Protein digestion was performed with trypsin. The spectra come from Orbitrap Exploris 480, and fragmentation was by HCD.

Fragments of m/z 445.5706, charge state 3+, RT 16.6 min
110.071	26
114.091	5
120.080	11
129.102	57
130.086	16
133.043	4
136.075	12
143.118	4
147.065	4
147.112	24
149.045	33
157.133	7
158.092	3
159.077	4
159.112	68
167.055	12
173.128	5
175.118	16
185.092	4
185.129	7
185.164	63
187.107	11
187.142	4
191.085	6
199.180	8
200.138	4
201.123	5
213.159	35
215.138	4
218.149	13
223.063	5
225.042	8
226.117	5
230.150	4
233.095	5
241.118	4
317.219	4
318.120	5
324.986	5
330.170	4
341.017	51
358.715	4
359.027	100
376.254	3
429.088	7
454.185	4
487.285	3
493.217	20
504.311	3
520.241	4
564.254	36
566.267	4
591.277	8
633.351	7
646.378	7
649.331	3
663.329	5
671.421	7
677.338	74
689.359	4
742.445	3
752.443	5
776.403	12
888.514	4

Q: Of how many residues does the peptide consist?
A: Length: 12 residues.

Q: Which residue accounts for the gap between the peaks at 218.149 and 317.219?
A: Measured gap 99.070 versus residue mass 99.068: a match to valine (V).

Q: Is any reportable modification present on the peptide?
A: The answer is no.

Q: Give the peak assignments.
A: y1 +K at 147.112, y2 +A at 218.149, y3 +V at 317.219, y3^2 at 159.112, y6 +SEI at 646.378, y8 +NK at 888.514, b2 +SV at 187.107, y1-18 at 129.102, y1-17 at 130.086, y2-18 at 200.138, y2-17 at 201.123

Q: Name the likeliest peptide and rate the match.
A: SVEMNKSEIVAK
Confidence: 99%
Not ruled out: none in contention
Likely also present: IVIASAC[Carbamidomethyl]R (2+), giving y1 at 175.118, b2 at 213.159, y4 at 493.217, y5 at 564.254, y6 at 677.338, y7 at 776.403